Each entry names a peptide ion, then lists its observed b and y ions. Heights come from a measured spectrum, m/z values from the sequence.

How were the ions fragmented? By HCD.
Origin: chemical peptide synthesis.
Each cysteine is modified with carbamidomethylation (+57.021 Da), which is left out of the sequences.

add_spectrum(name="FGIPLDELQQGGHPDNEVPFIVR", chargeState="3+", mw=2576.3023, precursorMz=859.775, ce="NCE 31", peak_list={175.119: (17, "y_1"), 205.097: (39, "b_2"), 274.187: (7, "y_2"), 316.200: (2, "y_5++"), 318.181: (19, "b_3"), 387.271: (2, "y_3"), 415.234: (7, "b_4"), 528.318: (2, "b_5"), 534.340: (2, "y_4"), 593.317: (18, "y_10++"), 631.393: (62, "y_5"), 643.345: (2, "b_6"), 661.846: (6, "y_11++"), 690.357: (4, "y_12++"), 718.868: (19, "y_13++"), 730.461: (12, "y_6"), 772.388: (1, "b_7"), 782.897: (14, "y_14++"), 846.926: (24, "y_15++"), 903.468: (32, "y_16++"), 967.990: (25, "y_17++"), 973.547: (12, "y_8"), 1025.503: (74, "y_18++"), 1082.045: (30, "y_19++"), 1088.573: (5, "y_9"), 1130.572: (100, "y_20++"), 1185.626: (60, "y_10"), 1322.685: (4, "y_11"), 1379.707: (3, "y_12"), 1436.728: (11, "y_13"), 1564.787: (4, "y_14")})

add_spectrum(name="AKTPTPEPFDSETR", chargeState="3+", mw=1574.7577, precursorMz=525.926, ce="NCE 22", peak_list={175.119: (1, "y_1"), 200.139: (6, "b_2"), 246.624: (1, "y_4++"), 250.147: (1, "b_5++"), 276.167: (3, "y_2"), 298.674: (4, "b_6++"), 301.187: (3, "b_3"), 304.138: (1, "y_5++"), 363.195: (21, "b_7++"), 377.672: (1, "y_6++"), 398.240: (1, "b_4"), 405.209: (2, "y_3"), 411.721: (7, "b_8++"), 426.198: (100, "y_7++"), 485.256: (4, "b_9++"), 490.720: (1, "y_8++"), 492.241: (7, "y_4"), 499.287: (9, "b_5"), 539.246: (16, "y_9++"), 542.769: (2, "b_10++"), 589.770: (2, "y_10++"), 596.340: (1, "b_6"), 607.268: (15, "y_5"), 638.296: (4, "y_11++"), 650.806: (1, "b_12++"), 688.820: (6, "y_12++"), 725.383: (22, "b_7"), 752.868: (1, "y_13++"), 754.337: (6, "y_6"), 822.436: (1, "b_8"), 851.389: (23, "y_7"), 969.504: (1, "b_9"), 980.432: (1, "y_8"), 1077.485: (1, "y_9"), 1084.531: (1, "b_10")})

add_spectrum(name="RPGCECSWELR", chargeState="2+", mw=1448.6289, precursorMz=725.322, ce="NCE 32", peak_list={175.119: (64, "y_1"), 254.161: (11, "b_2"), 288.203: (100, "y_2"), 517.203: (9, "b_8++"), 581.724: (13, "b_9++"), 600.256: (10, "b_5"), 603.325: (5, "y_4"), 647.271: (29, "y_10++"), 690.357: (6, "y_5"), 847.319: (18, "b_7"), 850.388: (13, "y_6"), 1033.398: (20, "b_8"), 1162.440: (95, "b_9"), 1196.482: (18, "y_9"), 1275.525: (17, "b_10"), 1293.535: (43, "y_10")})

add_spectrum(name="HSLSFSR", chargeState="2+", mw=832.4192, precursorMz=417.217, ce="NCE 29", peak_list={175.119: (10, "y_1"), 225.098: (31, "b_2"), 262.151: (2, "y_2"), 338.182: (2, "b_3"), 409.219: (3, "y_3"), 425.214: (1, "b_4"), 496.251: (18, "y_4"), 572.283: (1, "b_5"), 609.336: (46, "y_5"), 659.315: (1, "b_6"), 696.367: (100, "y_6")})